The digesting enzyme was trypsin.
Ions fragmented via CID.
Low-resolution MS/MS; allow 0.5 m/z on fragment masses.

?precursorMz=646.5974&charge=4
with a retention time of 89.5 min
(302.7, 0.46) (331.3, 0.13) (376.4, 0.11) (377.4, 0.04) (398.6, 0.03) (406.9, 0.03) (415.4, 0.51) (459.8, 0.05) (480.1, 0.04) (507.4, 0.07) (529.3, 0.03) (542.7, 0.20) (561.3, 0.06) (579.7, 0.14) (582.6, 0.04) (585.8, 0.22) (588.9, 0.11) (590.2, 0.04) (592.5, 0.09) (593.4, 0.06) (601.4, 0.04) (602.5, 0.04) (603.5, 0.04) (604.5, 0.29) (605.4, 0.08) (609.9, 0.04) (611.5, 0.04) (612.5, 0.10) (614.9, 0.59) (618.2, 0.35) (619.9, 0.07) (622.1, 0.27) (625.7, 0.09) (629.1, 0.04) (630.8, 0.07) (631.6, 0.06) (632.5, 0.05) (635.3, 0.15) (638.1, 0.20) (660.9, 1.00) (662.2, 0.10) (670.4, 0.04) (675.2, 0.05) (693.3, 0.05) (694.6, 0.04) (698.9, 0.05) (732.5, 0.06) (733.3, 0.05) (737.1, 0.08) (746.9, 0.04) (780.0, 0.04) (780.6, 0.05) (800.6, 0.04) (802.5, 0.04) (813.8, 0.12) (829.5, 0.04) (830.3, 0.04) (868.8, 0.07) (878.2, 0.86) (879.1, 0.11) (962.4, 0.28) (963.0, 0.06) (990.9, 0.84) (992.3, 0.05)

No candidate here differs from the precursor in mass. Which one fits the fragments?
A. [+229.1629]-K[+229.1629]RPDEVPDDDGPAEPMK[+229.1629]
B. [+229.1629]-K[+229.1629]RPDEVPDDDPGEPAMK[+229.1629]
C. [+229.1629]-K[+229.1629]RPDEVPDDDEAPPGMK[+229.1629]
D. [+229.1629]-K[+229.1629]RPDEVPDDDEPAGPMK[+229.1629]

It's D: [+229.1629]-K[+229.1629]RPDEVPDDDEPAGPMK[+229.1629].

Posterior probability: 0.99
Peak labels: 376.4 [y1]; 507.4 [y2]; 604.5 [y3]; 302.7 [y3^2]; 331.3 [y4^2]; 732.5 [y5]; 829.5 [y6]; 415.4 [y6^2]; 592.5 [b6^2]; 813.8 [b10^2]; 878.2 [b11^2]; 618.2 [b12^3]; 962.4 [b13^2]; 990.9 [b14^2]; 660.9 [b14^3]; 737.1 [b16^3]; 542.7 [b10^3 or b5^2]; 585.8 [b11^3 or y9-H2O^2]; 605.4 [y3 13C]